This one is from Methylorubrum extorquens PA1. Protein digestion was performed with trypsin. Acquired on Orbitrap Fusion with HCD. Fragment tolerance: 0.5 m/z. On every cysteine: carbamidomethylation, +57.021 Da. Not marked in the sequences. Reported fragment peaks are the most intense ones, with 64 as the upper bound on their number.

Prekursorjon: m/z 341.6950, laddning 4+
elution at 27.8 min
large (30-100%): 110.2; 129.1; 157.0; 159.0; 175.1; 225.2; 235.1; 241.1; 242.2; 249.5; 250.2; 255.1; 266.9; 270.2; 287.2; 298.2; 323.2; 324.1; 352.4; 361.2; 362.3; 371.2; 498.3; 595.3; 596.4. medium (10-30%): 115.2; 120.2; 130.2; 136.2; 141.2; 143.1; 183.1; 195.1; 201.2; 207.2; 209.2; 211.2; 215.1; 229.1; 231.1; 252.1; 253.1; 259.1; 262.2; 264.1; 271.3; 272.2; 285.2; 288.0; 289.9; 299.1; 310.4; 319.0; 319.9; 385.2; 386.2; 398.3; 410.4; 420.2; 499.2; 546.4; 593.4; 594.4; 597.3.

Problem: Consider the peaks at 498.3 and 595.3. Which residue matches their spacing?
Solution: Difference 97.0, in line with proline (P) (residue mass 97.1).

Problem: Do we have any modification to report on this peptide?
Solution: No, there is none to report.

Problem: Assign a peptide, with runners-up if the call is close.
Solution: RLKEELPHWR
Estimated probability: 0.99

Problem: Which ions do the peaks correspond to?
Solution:
| m/z | ion |
|---|---|
| 175.1 | y1 |
| 361.2 | y2 |
| 498.3 | y3 |
| 595.3 | y4 |
| 270.2 | b2 |
| 398.3 | b3 |
| 385.2 | b6++ |
| 253.1 | b2-NH3 |
| 129.1 | a1 |
| 242.2 | a2 |
| 110.2 | immonium H |
| 159.0 | immonium W |

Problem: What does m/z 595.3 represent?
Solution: Ion y4 is the peak at m/z 595.3: the last 4 residues (PHWR), charge 1+.

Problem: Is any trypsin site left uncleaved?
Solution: 2 missed: after R1 and K3.